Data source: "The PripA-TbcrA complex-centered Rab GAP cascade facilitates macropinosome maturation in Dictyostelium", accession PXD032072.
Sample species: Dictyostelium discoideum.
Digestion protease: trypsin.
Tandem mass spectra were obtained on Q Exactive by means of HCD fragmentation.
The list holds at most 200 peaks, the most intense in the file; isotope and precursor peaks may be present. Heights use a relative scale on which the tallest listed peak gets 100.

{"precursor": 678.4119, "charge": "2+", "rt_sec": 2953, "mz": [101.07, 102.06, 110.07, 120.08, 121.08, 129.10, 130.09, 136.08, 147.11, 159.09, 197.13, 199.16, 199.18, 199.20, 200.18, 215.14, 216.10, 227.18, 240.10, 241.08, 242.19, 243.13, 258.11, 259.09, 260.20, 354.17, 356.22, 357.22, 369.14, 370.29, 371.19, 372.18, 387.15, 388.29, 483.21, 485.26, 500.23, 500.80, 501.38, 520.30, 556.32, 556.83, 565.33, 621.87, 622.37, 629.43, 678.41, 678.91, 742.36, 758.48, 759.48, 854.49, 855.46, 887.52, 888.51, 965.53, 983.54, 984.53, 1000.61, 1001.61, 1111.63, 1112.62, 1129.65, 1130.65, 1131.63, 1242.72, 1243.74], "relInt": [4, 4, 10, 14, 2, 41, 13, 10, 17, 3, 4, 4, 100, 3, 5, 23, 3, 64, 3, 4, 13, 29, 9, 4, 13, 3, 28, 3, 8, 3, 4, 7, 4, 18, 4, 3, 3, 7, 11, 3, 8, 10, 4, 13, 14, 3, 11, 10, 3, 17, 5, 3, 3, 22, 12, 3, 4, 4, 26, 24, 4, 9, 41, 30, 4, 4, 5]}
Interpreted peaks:
- Q immonium, 101.07
- E immonium, 102.06
- y_1-18, 129.10
- y_1-17, 130.09
- y_1, 147.11
- a_2, 199.18
- a_2+i, 200.18
- internal LE-28, 215.14
- b_2, 227.18
- internal EQ-18, 240.10
- internal EE-18, 241.08
- y_2-18, 242.19
- internal LE, 243.13
- internal EQ, 258.11
- internal EE, 259.09
- y_2, 260.20
- internal ELE-18, 354.17
- b_3, 356.22
- b_3+i, 357.22
- internal EEQ-18, 369.14
- y_3-18, 370.29
- internal EQL, 371.19
- internal ELE, 372.18
- internal EEQ, 387.15
- y_3, 388.29
- internal LELE, 485.26
- internal LEEQ, 500.23
- y_8^2, 500.80
- y_4, 501.38
- y_9-18^2, 556.32
- y_9-18^2+i, 556.83
- y_9^2, 565.33
- y_10^2, 621.87
- y_10^2+i, 622.37
- y_5, 629.43
- precursor^2, 678.41
- y_6, 758.48
- y_7, 887.52
- y_8, 1000.61
- y_8+i, 1001.61
- y_9-18, 1111.63
- y_9-17, 1112.62
- y_9, 1129.65
- y_9+i, 1130.65
- y_10, 1242.72
Top hit: ILELEEQLKLK (very strong, 99%)
Modified residues: none
Molecular formula: C62H110N14O19
Precursor mass error: +1.5 ppm
Bond coverage: 10 of 10
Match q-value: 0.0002
From protein: PH domain-containing protein DDB_G0275795 (DDB_G0275795, Q1ZXL0)
Protein positions: 604-614
Organism: Dictyostelium discoideum
Observed mass: 1354.809 Da